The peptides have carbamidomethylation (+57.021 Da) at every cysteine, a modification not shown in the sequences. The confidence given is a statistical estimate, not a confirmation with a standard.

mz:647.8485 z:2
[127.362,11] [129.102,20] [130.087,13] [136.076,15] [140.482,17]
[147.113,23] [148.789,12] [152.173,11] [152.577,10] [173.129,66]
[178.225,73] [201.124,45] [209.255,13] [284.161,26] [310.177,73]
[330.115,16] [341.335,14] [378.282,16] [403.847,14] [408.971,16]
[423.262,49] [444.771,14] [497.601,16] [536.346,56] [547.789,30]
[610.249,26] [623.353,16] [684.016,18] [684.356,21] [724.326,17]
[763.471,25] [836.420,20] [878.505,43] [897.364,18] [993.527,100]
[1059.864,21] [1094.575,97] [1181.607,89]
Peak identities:
147.113: y1
310.177: y2
423.262: y3
536.346: y4
763.471: y6
878.505: y7
993.527: y8
1094.575: y9
547.789: y9^2
1181.607: y10
201.124: b2
129.102: y1-18
130.087: y1-17
284.161: b3-18
173.129: a2
136.076: immonium Y
ID: ISTN(+0.98)DNILIYK [almost certain]
Mods: deamidation on N4 | Chemical formula: C58H95N13O20 | Calculated monoisotopic mass: 1293.6816 Da | Error: +0.6 ppm | From protein: ATP-dependent 6-phosphofructokinase, putative (PBANKA_0919900, A0A509AK36) | Organism: Plasmodium berghei | Order not shown by the fragments: N6-I7

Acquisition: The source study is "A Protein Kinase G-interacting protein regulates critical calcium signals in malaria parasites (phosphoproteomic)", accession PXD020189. The sample was obtained from Plasmodium berghei ANKA. Proteins separated by SDS-PAGE, 180-220 kDa band excised, in-gel trypsin digestion, TiO2 then Fe-NTA phosphopeptide enrichment; nanoLC C18 90 min gradient, Orbitrap Fusion Lumos DDA with HCD. Peptides were generated by digestion with trypsin. Acquisition instrument: Orbitrap Fusion Lumos.